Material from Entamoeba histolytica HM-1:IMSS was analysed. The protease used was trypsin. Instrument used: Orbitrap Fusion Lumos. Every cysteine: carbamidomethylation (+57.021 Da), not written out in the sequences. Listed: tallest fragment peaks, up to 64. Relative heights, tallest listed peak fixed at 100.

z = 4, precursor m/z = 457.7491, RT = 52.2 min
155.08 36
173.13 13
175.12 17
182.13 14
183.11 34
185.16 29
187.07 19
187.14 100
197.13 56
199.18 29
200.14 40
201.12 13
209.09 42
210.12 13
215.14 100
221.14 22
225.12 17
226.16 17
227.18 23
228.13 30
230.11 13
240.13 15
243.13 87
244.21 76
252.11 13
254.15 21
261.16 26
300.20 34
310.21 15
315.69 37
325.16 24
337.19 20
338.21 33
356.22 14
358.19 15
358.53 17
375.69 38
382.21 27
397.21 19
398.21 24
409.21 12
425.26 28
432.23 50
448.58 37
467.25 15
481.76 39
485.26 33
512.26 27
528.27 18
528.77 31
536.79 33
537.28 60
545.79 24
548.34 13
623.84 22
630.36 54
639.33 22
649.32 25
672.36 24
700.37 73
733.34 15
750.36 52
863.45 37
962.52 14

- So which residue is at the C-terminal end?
  K, that is, lysine.

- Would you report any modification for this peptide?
  No, none to report.

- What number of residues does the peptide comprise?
  Peptide length = 16 residues.

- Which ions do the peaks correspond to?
  261.16 y(2) | 398.21 y(3) | 512.26 y(4) | 649.32 y(5) | 325.16 y(5)^2 | 750.36 y(6) | 375.69 y(6)^2 | 863.45 y(7) | 432.23 y(7)^2 | 962.52 y(8) | 481.76 y(8)^2 | 545.79 y(9)^2 | 623.84 y(11)^2 | 672.36 y(12)^2 | 448.58 y(12)^3 | 243.13 b(2) | 356.22 b(3) | 485.26 b(4) | 639.33 b(6) | 733.34 y(6)-17 | 536.79 y(9)-18^2 | 537.28 y(9)-17^2 | 225.12 b(2)-18 | 338.21 b(3)-18 | 467.25 b(4)-18 | 215.14 a(2) | 155.08 PG internal | 199.18 LL-28 internal | 200.14 VQ-28 internal | 227.18 LL internal | 228.13 VQ internal | 252.11 HN internal | 254.15 PGV internal | 382.21 PGVQ internal | 397.21 LEPG internal

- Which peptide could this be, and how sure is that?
  ELLEPGVQVLTHNHNK 99%

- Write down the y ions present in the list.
  y2, y3, y4, y5, y6, y7, y8, y9, y11 and y12.

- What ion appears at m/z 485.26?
  For m/z 485.26, the assignment is b(4): the first 4 residues (ELLE), charge 1+.

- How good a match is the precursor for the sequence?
  Referenced to the computed m/z of 457.7483, the error is +1.9 ppm.

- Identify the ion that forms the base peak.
  Ion a(2) is the peak at m/z 215.14: the first 2 residues (EL), charge 1+, minus CO.